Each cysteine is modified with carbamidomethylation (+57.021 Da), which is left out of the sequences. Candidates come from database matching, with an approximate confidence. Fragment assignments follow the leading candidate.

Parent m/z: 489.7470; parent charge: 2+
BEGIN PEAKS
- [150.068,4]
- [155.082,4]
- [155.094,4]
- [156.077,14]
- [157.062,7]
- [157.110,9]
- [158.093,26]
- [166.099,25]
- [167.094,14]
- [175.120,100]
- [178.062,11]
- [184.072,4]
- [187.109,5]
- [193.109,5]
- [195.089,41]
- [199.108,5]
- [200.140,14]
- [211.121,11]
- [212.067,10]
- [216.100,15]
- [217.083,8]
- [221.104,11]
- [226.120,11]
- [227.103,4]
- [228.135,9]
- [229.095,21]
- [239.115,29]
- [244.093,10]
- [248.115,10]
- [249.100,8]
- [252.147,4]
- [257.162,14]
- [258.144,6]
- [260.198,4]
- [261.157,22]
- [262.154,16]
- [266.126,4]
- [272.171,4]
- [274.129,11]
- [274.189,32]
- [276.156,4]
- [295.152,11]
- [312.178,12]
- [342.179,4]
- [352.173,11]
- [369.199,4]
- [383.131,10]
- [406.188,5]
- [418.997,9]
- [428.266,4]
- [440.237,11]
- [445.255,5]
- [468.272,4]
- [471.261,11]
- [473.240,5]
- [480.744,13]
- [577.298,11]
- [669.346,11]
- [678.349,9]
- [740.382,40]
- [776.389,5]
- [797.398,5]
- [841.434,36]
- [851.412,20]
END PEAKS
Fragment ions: y1 +R 175.12, y2 +H 312.18, y3 +G 369.20, y4 +V 468.27, y6 +SN 669.35, y7 +A 740.38, y8 +T 841.43, b2 +HT 239.12, y1-H2O 157.11, y1-NH3 158.09, y2-NH3 295.15, y3-NH3 352.17, b2-H2O 221.10, a2 211.12, prec-H2O++ 480.74
Sequences that fit:
1. HTASNVGHR - high, 99%
Modifications: none; Formula: C39H63N17O13; Calculated monoisotopic mass: 977.4791 Da; Mass error: +0.3 ppm; Backbone bonds with an ion: 7 of 8; Protein: Cyclin-dependent kinase 4 inhibitor C (CDKN2C, P42773); Residues: 125-133; Organism: Homo sapiens; Residues whose order the peaks leave open: S4-N5

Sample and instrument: Taxonomy: Homo sapiens. Proteolysis: trypsin. Method used for fragmentation: HCD.